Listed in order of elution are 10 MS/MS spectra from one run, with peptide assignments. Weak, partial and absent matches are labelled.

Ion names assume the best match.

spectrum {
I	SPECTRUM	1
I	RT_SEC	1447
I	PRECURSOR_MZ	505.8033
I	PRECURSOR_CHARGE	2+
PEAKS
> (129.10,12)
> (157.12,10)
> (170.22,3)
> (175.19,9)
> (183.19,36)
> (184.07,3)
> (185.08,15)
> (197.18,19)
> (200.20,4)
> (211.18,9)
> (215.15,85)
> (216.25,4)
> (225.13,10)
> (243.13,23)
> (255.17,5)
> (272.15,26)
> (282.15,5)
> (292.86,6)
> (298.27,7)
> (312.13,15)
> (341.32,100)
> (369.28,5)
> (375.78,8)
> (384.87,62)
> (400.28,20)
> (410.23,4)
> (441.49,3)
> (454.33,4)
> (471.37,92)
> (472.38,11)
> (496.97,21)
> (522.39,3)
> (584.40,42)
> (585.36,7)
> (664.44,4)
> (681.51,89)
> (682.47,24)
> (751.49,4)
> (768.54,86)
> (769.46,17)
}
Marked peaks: 157.12 [y1-H2O+] | 175.19 [y1+] | 215.15 [a2+] | 225.13 [b2-H2O+] | 243.13 [b2+] | 255.17 [y2-NH3+] | 272.15 [y2+] | 292.86 [y5++] | 312.13 [b3-H2O+] | 341.32 [y6++] | 375.78 [y7-H2O++] | 384.87 [y7++] | 400.28 [y3+] | 441.49 [y8++] | 454.33 [y4-NH3+] | 471.37 [y4+] | 472.38 [y4+ isotope] | 496.97 [prec-H2O++] | 522.39 [b5-H2O+] | 584.40 [y5+] | 585.36 [y5+ isotope] | 664.44 [y6-NH3+] | 681.51 [y6+] | 682.47 [y6+ isotope] | 751.49 [y7-NH3+] | 768.54 [y7+] | 769.46 [y7+ isotope]
Best hit: EISPIAKPR - 0.99
Modifications: none | Bond coverage: 8 of 8

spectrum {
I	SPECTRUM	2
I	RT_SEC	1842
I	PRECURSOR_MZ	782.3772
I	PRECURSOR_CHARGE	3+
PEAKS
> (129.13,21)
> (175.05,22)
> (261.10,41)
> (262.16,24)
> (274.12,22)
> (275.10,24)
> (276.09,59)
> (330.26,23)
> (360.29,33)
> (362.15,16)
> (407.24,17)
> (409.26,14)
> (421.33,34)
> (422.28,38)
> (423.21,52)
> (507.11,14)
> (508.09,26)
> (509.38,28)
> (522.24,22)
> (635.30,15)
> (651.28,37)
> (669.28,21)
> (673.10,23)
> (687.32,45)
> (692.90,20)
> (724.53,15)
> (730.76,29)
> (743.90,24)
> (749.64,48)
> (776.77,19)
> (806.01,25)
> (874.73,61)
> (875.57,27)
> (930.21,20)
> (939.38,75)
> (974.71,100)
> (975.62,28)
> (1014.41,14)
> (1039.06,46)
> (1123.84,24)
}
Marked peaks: 129.13 [a2+] | 175.05 [y1+] | 360.29 [y3+] | 507.11 [b9++] | 651.28 [y6+] | 692.90 [y17+++] | 724.53 [y12++ or b19+++] | 749.64 [y19+++] | 776.77 [prec-H2O+++] | 806.01 [y13++] | 874.73 [y14++] | 939.38 [y15++] | 974.71 [y16++] | 1014.41 [y9+] | 1123.84 [y19++]
Best hit: VGLQAEHYNRYPHEFSGGQR - 0.99
Modifications: none | Bond coverage: 11 of 19

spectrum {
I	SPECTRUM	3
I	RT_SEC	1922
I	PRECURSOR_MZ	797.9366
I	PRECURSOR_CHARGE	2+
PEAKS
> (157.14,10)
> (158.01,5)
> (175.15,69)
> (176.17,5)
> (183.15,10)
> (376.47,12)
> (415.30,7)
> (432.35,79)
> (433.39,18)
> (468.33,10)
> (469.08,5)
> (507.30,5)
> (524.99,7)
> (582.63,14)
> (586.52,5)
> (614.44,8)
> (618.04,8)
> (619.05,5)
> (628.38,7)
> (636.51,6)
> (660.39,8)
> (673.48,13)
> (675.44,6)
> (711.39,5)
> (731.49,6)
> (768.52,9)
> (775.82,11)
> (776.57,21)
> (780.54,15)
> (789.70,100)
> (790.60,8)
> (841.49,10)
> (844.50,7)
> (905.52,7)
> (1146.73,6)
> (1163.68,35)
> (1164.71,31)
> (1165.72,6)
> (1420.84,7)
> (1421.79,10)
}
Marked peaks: 157.14 [y1-H2O+] | 175.15 [y1+] | 376.47 [b7++] | 415.30 [y4-NH3+] | 432.35 [y4+] | 433.39 [y4+ isotope] | 468.33 [b9++] | 524.99 [b10++] | 582.63 [b11++] | 586.52 [a6+] | 614.44 [b6+] | 618.04 [b12++] | 660.39 [y6+] | 675.44 [y13-H2O++] | 731.49 [y7+] | 844.50 [y8+] | 1146.73 [b11-NH3+] | 1163.68 [b11+] | 1164.71 [b11+ isotope] | 1421.79 [y14-NH3+]
Best hit: RAITTAHLALDAADR - 0.99
Modifications: none | Bond coverage: 8 of 14

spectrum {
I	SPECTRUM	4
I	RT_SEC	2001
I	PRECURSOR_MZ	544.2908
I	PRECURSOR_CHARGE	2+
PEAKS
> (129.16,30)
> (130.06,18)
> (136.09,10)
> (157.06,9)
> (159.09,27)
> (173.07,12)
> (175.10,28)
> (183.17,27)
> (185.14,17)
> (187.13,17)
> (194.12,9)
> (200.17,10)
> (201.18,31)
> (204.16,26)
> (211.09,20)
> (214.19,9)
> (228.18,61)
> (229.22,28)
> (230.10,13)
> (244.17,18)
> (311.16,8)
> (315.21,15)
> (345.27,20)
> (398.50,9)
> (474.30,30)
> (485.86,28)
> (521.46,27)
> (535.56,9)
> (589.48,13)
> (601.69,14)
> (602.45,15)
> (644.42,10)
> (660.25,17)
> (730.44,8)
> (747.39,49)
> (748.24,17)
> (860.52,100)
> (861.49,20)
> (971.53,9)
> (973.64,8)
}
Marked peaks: 157.06 [y1-H2O+] | 175.10 [y1+] | 200.17 [a2+] | 211.09 [b2-NH3+] | 228.18 [b2+] | 345.27 [y3+] | 474.30 [y4+] | 535.56 [prec-H2O++] | 660.25 [y6+] | 747.39 [y7+] | 748.24 [y7+ isotope] | 860.52 [y8+] | 861.49 [y8+ isotope] | 971.53 [y9-NH3+]
Best hit: VQLSADEVAR - 0.99
Modifications: none | Bond coverage: 6 of 9

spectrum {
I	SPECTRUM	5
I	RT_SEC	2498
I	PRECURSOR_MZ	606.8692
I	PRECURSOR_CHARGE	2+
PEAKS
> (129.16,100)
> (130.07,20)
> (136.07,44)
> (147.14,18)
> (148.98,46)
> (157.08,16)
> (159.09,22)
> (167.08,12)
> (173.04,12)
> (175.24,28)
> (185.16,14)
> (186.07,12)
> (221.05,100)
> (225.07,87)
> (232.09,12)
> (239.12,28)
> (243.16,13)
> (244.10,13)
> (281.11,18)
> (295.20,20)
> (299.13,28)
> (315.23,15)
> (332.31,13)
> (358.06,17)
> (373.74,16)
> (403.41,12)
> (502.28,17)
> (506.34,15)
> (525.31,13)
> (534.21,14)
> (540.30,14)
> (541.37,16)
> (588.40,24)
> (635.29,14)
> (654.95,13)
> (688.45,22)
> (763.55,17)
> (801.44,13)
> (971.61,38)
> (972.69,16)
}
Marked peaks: 129.16 [y1-H2O+] | 147.14 [y1+] | 299.13 [b3+] | 315.23 [y3-NH3+] | 332.31 [y3+] | 502.28 [y5+] | 525.31 [b5+] | 688.45 [y7+] | 801.44 [y8+] | 971.61 [y10+] | 972.69 [y10+ isotope]
Best hit: LKGLLADVAQGK - 0.99
Modifications: none | Bond coverage: 7 of 11

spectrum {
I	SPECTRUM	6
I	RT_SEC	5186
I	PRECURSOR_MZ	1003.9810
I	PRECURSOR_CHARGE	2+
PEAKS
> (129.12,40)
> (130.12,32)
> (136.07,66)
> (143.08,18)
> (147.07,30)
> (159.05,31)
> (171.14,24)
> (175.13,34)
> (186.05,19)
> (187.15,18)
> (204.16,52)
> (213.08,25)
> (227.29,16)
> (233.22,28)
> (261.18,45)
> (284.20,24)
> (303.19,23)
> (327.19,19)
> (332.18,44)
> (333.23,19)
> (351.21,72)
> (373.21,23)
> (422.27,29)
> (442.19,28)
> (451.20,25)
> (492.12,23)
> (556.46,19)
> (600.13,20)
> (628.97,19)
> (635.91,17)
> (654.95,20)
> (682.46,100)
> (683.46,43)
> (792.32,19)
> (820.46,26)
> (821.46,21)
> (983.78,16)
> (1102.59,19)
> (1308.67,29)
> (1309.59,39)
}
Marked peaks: 129.12 [y1-H2O+] | 136.07 [immonium Y] | 147.07 [y1+] | 186.05 [b2+] | 204.16 [y2+] | 351.21 [y3+] | 373.21 [b4-NH3+] | 422.27 [y4+] | 682.46 [y6+] | 683.46 [y6+ isotope] | 1308.67 [b12-NH3+]
Best hit: QGFGFYHANFGVPYAFGK - 0.90
Modifications: none | Bond coverage: 6 of 17

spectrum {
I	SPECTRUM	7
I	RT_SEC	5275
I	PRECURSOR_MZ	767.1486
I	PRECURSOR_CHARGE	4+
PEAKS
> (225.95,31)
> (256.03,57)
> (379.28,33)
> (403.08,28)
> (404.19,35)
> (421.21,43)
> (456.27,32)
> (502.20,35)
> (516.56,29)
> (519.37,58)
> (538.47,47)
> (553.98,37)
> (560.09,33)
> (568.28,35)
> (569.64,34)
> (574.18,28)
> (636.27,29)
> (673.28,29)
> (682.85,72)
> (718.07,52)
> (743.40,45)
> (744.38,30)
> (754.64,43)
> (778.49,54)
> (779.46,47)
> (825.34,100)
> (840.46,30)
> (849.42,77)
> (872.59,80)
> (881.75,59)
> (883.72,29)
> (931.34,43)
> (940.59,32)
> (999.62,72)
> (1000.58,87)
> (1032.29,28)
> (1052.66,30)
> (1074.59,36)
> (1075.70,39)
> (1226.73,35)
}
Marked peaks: 718.07 [y12++] | 754.64 [y6+] | 778.49 [b6+] | 825.34 [y14++] | 849.42 [b7+] | 881.75 [y15++] | 883.72 [y7+ or b24+++] | 931.34 [y16++] | 1032.29 [y18++] | 1074.59 [b10+] | 1226.73 [y10+]
Best hit: SREIYEAPGAMVLITAHTELEHVTLER - 0.90
Modifications: none | Bond coverage: 10 of 26

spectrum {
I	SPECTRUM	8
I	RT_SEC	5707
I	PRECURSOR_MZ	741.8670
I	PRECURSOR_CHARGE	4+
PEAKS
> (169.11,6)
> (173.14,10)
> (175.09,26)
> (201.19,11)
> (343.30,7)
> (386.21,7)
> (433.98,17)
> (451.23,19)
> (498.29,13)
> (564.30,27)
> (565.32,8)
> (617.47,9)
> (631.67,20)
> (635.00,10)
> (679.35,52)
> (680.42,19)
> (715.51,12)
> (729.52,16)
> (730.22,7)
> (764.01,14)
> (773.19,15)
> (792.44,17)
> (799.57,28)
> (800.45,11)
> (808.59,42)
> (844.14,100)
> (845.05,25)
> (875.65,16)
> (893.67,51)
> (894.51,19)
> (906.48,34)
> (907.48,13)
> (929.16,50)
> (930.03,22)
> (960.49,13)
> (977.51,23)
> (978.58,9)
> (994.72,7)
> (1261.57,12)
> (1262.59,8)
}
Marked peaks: 173.14 [a2+] | 175.09 [y1+] | 201.19 [b2+] | 451.23 [y3+] | 564.30 [y4+] | 565.32 [y4+ isotope] | 679.35 [y5+] | 680.42 [y5+ isotope] | 729.52 [b14++] | 764.01 [b15-H2O++] | 773.19 [b15++] | 792.44 [y6+] | 799.57 [b16-H2O++] | 808.59 [b16++] | 844.14 [b17++] | 893.67 [b18++] | 906.48 [y7+] | 907.48 [y7+ isotope] | 929.16 [b19++] | 960.49 [y8-NH3+] | 977.51 [y8+] | 978.58 [y8+ isotope] | 994.72 [b20++] | 1261.57 [b12+] | 1262.59 [b12+ isotope]
Best hit: TVFGHGYTFGGHPVSAAVAMANLDIFER - 0.99
Modifications: none | Bond coverage: 15 of 27

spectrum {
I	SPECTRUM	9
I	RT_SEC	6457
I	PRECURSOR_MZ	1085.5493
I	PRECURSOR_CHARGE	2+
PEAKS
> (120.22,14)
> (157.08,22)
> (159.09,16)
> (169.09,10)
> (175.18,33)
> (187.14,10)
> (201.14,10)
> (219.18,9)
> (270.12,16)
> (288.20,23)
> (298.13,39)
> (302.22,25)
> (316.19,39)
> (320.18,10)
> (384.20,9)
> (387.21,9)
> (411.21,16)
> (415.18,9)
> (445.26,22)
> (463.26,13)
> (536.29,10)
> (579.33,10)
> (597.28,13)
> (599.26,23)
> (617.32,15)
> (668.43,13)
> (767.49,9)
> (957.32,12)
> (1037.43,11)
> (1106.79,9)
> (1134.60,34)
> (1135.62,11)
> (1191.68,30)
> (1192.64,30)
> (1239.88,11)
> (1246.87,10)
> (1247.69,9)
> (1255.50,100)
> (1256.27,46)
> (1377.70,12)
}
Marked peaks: 120.22 [immonium F] | 157.08 [y1-H2O+] | 175.18 [y1+] | 201.14 [b2+] | 288.20 [a3+] | 298.13 [b3-H2O+] | 316.19 [b3+] | 320.18 [y2-H2O+] | 1134.60 [b11+] | 1135.62 [b11+ isotope]
Best hit: SLDTELVASFAIDELLDYR - 0.50; or WISEADRTEPRPDARASGR - 0.10

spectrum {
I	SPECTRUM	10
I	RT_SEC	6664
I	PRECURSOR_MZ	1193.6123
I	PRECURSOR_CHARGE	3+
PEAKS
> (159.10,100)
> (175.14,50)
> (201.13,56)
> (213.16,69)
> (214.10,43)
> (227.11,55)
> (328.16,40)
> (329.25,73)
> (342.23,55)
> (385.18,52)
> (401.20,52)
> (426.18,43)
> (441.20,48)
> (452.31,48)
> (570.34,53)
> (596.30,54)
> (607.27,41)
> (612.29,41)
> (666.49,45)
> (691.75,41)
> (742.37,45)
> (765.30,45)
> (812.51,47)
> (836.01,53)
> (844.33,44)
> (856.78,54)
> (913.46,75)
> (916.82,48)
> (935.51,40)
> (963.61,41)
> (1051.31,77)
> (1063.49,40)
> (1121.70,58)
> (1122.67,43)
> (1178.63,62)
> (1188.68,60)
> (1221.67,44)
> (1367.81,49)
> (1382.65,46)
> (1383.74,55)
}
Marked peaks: 159.10 [a2+] | 175.14 [y1+] | 742.37 [b7+] | 765.30 [y7+] | 1121.70 [y21++]
Best hit: VSELTPDTRPQLVLFDLDGTLTDSAEGIVSSFR - 0.60

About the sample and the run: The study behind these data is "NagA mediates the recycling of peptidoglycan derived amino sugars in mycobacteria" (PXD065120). The origin of the sample is Mycolicibacterium smegmatis. Experimental condition: material: whole cells; medium: Middlebrook 7H9; time: mid-exponential phase (OD600 0.8); genotype: wild type. Protease used: trypsin. Acquired on Orbitrap Fusion. Fragment m/z values are accurate only to about 0.5.